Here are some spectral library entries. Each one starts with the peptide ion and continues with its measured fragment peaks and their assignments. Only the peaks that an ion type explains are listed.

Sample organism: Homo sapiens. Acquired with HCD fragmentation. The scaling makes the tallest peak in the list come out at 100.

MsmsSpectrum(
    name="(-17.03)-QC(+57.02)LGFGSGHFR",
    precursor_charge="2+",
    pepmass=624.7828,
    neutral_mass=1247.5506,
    mz=np.array([101.071, 110.072, 112.087, 120.081, 133.043, 143.118, 145.061, 158.092, 167.093, 171.113, 175.119, 177.102, 195.088, 205.097, 244.075, 262.118, 272.070, 282.120, 302.155, 305.160, 322.188, 330.664, 339.141, 357.159, 385.154, 395.192, 404.199, 432.709, 442.174, 459.249, 489.255, 499.241, 516.268, 561.248, 586.275, 589.246, 603.300, 642.311, 643.297, 660.322, 789.383, 790.365, 807.389, 846.404, 847.390, 864.411, 977.493]),
    intensity=np.array([5.0, 19.1, 3.1, 44.1, 4.6, 2.5, 1.7, 2.8, 2.6, 4.7, 31.6, 15.4, 3.2, 6.4, 28.9, 2.1, 86.9, 1.9, 3.7, 2.5, 17.2, 11.1, 4.7, 17.9, 44.0, 2.0, 11.4, 10.3, 27.8, 8.2, 3.3, 2.2, 16.7, 2.4, 2.0, 1.8, 19.6, 4.7, 9.5, 100.0, 1.7, 2.4, 26.6, 2.2, 5.5, 57.0, 9.2]),
    annotation=["imm. Q", "imm. H", "imm. R-NH3", "imm. F", "imm. C(cam)", "internal LG-CO", "internal GS", "y1-NH3", "internal GH-CO", "internal LG", "y1", "internal GF-CO", "internal GH", "internal GF", "a2", "internal GFG", "b2", "internal SGH", "y5^2", "y2-NH3", "y2", "y6^2", "internal GSGH", "a3", "b3", "y7-H2O^2", "y7^2", "y8^2", "b4", "y3", "y9^2", "y4-NH3", "y4", "a5", "y5-NH3", "b5", "y5", "y6-H2O", "y6-NH3", "y6", "y7-H2O", "y7-NH3", "y7", "y8-H2O", "y8-NH3", "y8", "y9"]
)
Confidence: 99%